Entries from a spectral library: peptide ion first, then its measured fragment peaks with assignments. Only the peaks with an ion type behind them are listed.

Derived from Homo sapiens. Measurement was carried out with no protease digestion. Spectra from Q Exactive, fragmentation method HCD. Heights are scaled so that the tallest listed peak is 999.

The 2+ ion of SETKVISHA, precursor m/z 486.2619
72.082 (565) V immonium
74.061 (197) T immonium
84.045 (344) E-H2O immonium
84.081 (943) K-NH3 immonium
86.097 (776) L/I immonium
102.055 (299) E immonium
110.072 (999) H immonium
189.087 (365) a2
217.082 (376) b2
227.115 (94) y2
314.145 (192) y3
378.224 (275) y7++
427.229 (161) y4
446.229 (96) b4
477.261 (262) precursor-H2O++
477.766 (308) precursor-H2O++ iso1
526.299 (396) y5
654.394 (145) y6
755.438 (190) y7
Chance of being right: 99%

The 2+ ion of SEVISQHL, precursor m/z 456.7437
72.081 (446) V immonium
84.045 (167) E-H2O immonium
86.097 (999) L/I immonium
101.071 (153) Q immonium
102.055 (176) E immonium
110.072 (204) H immonium
132.102 (316) y1
189.087 (584) a2
201.124 (55) internal IS
217.082 (925) b2
269.161 (395) y2
298.139 (87) b3-H2O
316.150 (216) b3
353.155 (66) internal SQH
466.241 (86) y4-H2O
484.252 (412) y4
597.336 (368) y5
696.404 (361) y6
Chance of being right: 99%

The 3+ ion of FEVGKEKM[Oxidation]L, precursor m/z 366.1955
84.045 (112) E-H2O immonium
84.081 (151) K-NH3 immonium
86.097 (706) L/I immonium
102.055 (105) E immonium
120.081 (999) F immonium
132.102 (190) y1
186.124 (50) internal GK
215.139 (45) y2-CH4SO
249.123 (199) a2
277.118 (99) b2
279.136 (33) y2
329.202 (35) y6-CH4SO++
361.198 (58) y6++
378.734 (75) y7-CH4SO++
407.234 (26) y3
410.733 (111) y7++
443.255 (91) y8-CH4SO++
466.250 (100) y8-H2O++
475.255 (38) y8++
536.278 (35) y4
657.393 (38) y6-CH4SO
721.390 (99) y6
Chance of being right: 99%

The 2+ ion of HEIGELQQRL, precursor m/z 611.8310
86.096 (457) L/I immonium
101.071 (70) Q immonium
102.055 (71) E immonium
110.072 (843) H immonium
132.102 (171) y1
187.070 (44) internal GE
215.139 (108) internal EI-CO
239.114 (245) a2
242.149 (49) internal LQ
243.134 (96) internal EI
249.098 (182) b2-H2O
267.109 (895) b2
362.180 (169) b3-H2O
380.193 (195) b3
546.283 (48) b9++
546.783 (48) b9++ iso1
566.256 (67) b5
602.829 (195) precursor-H2O++
603.322 (122) precursor-NH3++
657.402 (100) y5
843.470 (496) y7
956.553 (999) y8
1085.597 (429) y9
Chance of being right: 98%